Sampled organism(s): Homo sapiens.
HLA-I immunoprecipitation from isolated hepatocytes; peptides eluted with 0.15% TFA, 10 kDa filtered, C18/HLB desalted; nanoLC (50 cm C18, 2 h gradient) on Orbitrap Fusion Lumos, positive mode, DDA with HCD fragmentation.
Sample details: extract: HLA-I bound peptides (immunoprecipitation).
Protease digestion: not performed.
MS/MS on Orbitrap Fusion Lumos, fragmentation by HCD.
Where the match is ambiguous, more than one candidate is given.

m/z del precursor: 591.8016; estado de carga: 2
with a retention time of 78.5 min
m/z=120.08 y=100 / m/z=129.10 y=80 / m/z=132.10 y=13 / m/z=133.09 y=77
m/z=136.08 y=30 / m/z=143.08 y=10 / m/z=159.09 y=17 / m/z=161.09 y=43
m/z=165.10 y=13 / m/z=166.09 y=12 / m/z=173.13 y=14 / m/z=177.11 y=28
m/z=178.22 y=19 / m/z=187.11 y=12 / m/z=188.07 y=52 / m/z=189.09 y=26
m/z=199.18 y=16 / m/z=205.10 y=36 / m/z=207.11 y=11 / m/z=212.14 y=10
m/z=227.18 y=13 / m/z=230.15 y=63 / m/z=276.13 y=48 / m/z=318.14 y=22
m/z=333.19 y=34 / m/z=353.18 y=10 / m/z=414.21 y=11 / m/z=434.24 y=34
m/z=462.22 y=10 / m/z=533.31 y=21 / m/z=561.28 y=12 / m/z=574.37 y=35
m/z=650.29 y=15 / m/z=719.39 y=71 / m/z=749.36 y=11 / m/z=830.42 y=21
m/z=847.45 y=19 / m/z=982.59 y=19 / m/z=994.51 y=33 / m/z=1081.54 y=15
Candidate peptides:
1. TSFQWVTKW | high
Intensity explained: 59%
Backbone bonds with an ion: 8 of 8
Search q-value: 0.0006
Protein's organism: Homo sapiens
Neutral mass: 1181.589 Da
Order taken from the database: none
Fragment assignments:
120.08	imm F
719.39	y5
230.15	int(TK)
276.13	int(FQ)
161.09	a2
205.10	y1
333.19	y2
434.24	y3
994.51	y7
189.09	b2
318.14	b3-H2O
830.42	y6-NH3
533.31	y4
847.45	y6
159.09	imm W
1081.54	y8
650.29	b5
561.28	int(FQWV)
414.21	int(QWV)
749.36	b6
212.14	int(TK-H2O)
462.22	int(FQW)